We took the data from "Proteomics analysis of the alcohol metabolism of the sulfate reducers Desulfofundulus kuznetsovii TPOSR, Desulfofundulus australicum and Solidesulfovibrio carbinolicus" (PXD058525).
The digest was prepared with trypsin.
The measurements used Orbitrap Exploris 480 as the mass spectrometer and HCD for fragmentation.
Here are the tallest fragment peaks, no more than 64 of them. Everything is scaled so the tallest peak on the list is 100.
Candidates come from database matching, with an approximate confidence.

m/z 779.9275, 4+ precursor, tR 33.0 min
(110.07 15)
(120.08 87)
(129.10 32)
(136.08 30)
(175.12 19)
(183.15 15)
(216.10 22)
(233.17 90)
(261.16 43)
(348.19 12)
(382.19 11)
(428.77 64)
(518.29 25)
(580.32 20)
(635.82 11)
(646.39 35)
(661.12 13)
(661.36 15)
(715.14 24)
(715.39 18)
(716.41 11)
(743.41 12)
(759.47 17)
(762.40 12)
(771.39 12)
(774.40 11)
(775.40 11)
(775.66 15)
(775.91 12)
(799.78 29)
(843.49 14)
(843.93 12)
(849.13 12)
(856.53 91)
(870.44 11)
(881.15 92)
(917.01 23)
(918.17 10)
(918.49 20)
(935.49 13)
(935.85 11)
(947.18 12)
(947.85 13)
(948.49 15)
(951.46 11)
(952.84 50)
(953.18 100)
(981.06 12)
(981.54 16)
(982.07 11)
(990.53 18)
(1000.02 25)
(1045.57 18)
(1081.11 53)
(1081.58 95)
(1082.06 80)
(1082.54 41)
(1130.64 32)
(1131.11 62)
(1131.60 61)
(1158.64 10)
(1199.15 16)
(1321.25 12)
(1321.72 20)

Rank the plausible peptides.
FLSQPFHVAEQFTGRPGVYVPLKETIR (confident, 99%)

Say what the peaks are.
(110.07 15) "H immonium"
(120.08 87) "F immonium"
(129.10 32) "?"
(136.08 30) "Y immonium"
(175.12 19) "y1"
(183.15 15) "?"
(216.10 22) "int SQ"
(233.17 90) "a2"
(261.16 43) "b2"
(348.19 12) "b3"
(382.19 11) "int PFH"
(428.77 64) "y7²⁺"
(518.29 25) "y4"
(580.32 20) "?"
(635.82 11) "?"
(646.39 35) "y5"
(661.12 13) "?"
(661.36 15) "?"
(715.14 24) "?"
(715.39 18) "?"
(716.41 11) "?"
(743.41 12) "?"
(759.47 17) "y6"
(762.40 12) "?"
(771.39 12) "?"
(774.40 11) "?"
(775.40 11) "?"
(775.66 15) "p-NH3⁴⁺"
(775.91 12) "p-NH3⁴⁺+i"
(799.78 29) "y21³⁺"
(843.49 14) "y15²⁺"
(843.93 12) "?"
(849.13 12) "?"
(856.53 91) "y7"
(870.44 11) "?"
(881.15 92) "y23³⁺"
(917.01 23) "y16²⁺"
(918.17 10) "?"
(918.49 20) "?"
(935.49 13) "?"
(935.85 11) "?"
(947.18 12) "?"
(947.85 13) "?"
(948.49 15) "?"
(951.46 11) "?"
(952.84 50) "y25³⁺"
(953.18 100) "y25³⁺+i"
(981.06 12) "y17²⁺"
(981.54 16) "?"
(982.07 11) "?"
(990.53 18) "y26³⁺"
(1000.02 25) "b18²⁺"
(1045.57 18) "y18²⁺"
(1081.11 53) "y19²⁺"
(1081.58 95) "?"
(1082.06 80) "?"
(1082.54 41) "?"
(1130.64 32) "y20²⁺"
(1131.11 62) "?"
(1131.60 61) "?"
(1158.64 10) "?"
(1199.15 16) "y21²⁺"
(1321.25 12) "?"
(1321.72 20) "?"

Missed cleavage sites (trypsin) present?
1 skipped, after K23.

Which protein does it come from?
ATP synthase subunit beta (atpD, A0A1M4YJ50, Desulfofundulus australicus), residues 402 to 428 (shared; other genes: 1).